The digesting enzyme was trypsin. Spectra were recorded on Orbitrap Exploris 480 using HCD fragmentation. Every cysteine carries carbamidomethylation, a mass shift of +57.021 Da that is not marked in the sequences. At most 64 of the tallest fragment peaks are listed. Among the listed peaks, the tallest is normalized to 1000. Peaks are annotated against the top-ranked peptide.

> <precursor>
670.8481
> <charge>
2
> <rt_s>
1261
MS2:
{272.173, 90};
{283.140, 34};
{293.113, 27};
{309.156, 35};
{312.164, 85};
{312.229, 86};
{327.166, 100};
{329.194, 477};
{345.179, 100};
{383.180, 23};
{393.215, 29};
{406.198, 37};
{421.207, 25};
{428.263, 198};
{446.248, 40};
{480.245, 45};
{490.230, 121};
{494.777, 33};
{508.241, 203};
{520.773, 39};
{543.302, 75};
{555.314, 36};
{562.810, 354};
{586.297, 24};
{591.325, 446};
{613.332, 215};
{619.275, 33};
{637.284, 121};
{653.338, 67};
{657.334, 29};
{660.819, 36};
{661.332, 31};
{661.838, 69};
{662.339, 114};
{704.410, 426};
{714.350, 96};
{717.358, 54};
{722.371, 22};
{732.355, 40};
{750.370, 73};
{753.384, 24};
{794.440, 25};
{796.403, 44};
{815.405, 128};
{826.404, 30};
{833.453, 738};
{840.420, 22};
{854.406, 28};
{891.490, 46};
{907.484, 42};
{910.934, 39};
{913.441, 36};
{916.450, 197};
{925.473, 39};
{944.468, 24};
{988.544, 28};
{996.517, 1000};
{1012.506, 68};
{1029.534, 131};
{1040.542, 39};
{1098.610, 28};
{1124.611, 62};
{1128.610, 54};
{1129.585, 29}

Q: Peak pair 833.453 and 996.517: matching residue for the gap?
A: The separation is 163.064, consistent with tyrosine (Y) at residue mass 163.063.

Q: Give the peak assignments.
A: 329.194 y3 +PGR, 428.263 y4 +V, 591.325 y5 +Y, 704.410 y6 +L, 833.453 y7 +E, 996.517 y8 +Y, 1124.611 y9 +K, 562.810 y9(2+), 613.332 y10(2+) +T, 345.179 b3 +DTK, 508.241 b4 +Y, 637.284 b5 +E, 750.370 b6 +L, 1012.506 b8 +YV, 312.164 y3-17, 327.166 b3-18, 490.230 b4-18, 619.275 b5-18, 732.355 b6-18, 480.245 a4, 722.371 a6, 661.838 parent-18(2+), 662.339 parent-17(2+), 293.113 int. YE, 393.215 int. TKY, 406.198 int. YEL, 421.207 int. KYE

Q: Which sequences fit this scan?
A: DTKYELYVPGR
Estimated probability: 99%
Other possibilities: -